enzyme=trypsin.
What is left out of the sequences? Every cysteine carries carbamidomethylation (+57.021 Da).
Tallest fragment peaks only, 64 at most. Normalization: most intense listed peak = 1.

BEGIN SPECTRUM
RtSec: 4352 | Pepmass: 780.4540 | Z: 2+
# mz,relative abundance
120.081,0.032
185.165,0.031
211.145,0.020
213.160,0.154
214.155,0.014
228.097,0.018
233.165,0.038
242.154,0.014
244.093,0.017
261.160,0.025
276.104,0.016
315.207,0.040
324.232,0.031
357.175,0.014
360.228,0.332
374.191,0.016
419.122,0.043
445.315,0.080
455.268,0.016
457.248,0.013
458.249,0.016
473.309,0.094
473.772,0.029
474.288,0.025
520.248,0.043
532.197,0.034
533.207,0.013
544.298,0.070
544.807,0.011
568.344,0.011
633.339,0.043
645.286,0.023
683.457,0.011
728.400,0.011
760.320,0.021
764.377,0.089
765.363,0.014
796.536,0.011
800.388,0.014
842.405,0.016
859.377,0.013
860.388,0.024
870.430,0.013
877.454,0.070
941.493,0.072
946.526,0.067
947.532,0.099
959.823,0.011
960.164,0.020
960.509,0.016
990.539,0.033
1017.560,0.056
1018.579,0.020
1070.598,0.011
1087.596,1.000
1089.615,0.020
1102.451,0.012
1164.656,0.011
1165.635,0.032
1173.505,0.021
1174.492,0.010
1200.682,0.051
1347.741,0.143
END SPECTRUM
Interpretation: IVFIPLLMLCNVK (prob. 99%)
Elemental formula: C74H126N16O16S2
Error: -2.9 ppm
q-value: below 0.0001
Neutral mass: 1558.893 Da
Peak labels:
* 120.081 = immonium F
* 185.165 = a2
* 211.145 = internal IP
* 213.160 = b2
* 233.165 = internal FI-28
* 261.160 = internal FI
* 360.228 = b3
* 445.315 = a4
* 455.268 = internal PLLM
* 473.309 = b4
* 520.248 = y4
* 544.298 = y9(2+)
* 633.339 = y5
* 683.457 = b6
* 764.377 = y6
* 796.536 = b7
* 877.454 = y7
* 990.539 = y8
* 1087.596 = y9
* 1200.682 = b10
* 1347.741 = y11